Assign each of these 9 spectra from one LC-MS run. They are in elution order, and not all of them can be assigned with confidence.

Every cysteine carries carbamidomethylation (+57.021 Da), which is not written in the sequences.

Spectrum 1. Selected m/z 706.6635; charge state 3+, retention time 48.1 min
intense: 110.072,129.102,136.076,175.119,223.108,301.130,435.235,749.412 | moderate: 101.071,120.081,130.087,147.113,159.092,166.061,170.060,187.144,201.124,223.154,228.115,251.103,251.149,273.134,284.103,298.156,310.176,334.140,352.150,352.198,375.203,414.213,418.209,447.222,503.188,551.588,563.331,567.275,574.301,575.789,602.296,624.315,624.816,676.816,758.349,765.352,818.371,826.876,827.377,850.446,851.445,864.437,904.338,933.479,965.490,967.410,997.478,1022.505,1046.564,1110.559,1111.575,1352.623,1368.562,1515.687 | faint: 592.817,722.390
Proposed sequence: unassigned

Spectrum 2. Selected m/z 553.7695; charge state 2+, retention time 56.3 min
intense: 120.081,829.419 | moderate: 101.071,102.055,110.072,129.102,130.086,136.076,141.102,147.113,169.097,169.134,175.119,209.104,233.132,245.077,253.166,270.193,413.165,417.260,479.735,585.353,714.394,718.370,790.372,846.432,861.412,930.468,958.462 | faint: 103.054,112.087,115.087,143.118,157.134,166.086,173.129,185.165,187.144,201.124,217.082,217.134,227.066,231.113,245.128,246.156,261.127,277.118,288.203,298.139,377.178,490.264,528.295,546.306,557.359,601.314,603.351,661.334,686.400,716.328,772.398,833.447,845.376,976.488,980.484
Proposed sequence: unknown

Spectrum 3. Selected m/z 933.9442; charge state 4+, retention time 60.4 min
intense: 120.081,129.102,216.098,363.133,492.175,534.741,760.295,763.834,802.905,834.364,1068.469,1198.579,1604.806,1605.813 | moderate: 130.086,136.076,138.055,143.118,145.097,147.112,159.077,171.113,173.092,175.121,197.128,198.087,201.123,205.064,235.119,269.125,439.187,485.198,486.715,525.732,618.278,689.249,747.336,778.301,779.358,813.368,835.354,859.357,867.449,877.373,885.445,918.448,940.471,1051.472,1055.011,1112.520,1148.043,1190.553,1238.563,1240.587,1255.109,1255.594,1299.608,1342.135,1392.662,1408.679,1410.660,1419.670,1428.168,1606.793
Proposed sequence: no confident match
A peptide near this m/z would explain some peaks: TGGM[+15.9949]EGGTAVATSSLTADNDFKPVGIGLPHSENNQDK [z=4] - y1 (147.11); b2 (159.08); b3 (216.10); b4 (363.13); b5 (492.18); b9 (778.30); y7 (834.36); b10 (877.37); y9 (1068.47); y13 (1408.68); y15 (1604.81)

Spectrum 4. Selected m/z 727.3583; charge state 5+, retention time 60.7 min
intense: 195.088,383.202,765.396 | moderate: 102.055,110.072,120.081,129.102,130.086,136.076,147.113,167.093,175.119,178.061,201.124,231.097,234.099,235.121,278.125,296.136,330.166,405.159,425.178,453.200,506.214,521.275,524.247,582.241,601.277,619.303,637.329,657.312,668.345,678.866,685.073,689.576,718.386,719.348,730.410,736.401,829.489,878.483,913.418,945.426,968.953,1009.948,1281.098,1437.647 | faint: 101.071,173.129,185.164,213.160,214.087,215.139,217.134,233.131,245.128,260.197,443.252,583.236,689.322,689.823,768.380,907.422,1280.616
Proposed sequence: unassigned

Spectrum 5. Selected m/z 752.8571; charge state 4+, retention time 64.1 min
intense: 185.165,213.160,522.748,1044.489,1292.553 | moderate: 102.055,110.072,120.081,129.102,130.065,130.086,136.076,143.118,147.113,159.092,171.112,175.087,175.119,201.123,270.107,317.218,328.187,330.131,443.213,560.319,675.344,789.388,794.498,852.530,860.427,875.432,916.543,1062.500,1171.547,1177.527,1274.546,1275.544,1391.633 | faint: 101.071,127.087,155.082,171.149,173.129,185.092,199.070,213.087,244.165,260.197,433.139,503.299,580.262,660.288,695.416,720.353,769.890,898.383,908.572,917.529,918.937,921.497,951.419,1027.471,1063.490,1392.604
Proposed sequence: none found

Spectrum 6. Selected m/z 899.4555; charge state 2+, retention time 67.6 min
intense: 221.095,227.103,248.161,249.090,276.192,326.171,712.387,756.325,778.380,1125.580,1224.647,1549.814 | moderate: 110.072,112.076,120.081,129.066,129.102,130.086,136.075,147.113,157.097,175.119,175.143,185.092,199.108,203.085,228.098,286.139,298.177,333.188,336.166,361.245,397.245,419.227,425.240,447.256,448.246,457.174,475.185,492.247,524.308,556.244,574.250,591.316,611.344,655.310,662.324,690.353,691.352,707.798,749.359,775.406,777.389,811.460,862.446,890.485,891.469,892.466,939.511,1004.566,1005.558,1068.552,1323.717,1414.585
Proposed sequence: not identified

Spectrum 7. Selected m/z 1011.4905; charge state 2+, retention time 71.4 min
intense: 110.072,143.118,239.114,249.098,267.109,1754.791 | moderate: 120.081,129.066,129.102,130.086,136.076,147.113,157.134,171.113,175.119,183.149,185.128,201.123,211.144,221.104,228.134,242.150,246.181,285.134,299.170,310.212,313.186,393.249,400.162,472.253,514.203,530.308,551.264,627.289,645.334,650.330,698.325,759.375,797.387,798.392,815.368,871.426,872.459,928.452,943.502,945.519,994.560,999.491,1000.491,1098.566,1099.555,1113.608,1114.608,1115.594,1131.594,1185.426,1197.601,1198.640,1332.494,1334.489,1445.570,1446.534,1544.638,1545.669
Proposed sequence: no peptide assigned

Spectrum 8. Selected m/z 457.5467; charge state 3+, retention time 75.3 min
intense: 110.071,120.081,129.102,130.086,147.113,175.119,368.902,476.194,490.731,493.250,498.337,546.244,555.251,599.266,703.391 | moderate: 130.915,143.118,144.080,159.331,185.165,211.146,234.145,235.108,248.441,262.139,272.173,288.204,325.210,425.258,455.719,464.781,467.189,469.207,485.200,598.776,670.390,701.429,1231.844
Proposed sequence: no confident match

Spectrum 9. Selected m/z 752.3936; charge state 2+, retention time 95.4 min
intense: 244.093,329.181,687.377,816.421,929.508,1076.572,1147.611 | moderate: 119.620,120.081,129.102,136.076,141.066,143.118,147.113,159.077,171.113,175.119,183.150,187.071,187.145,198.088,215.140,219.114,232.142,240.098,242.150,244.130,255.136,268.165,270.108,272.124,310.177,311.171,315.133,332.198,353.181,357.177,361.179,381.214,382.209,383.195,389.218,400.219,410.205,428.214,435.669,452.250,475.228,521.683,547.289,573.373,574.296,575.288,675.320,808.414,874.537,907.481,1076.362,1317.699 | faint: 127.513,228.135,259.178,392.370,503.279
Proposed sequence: unknown

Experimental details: Sample: Homo sapiens. Androgen-sensitive VCaP prostate cancer cells were stimulated with the synthetic androgen R1881 and treated with the AR antagonist darolutamide, and profiled by label-free proteomics at two time points. The study compares protein responses with transcript responses to androgen stimulation and AR inhibition. Protein cleavage by trypsin. Measured on Q Exactive Plus (HCD).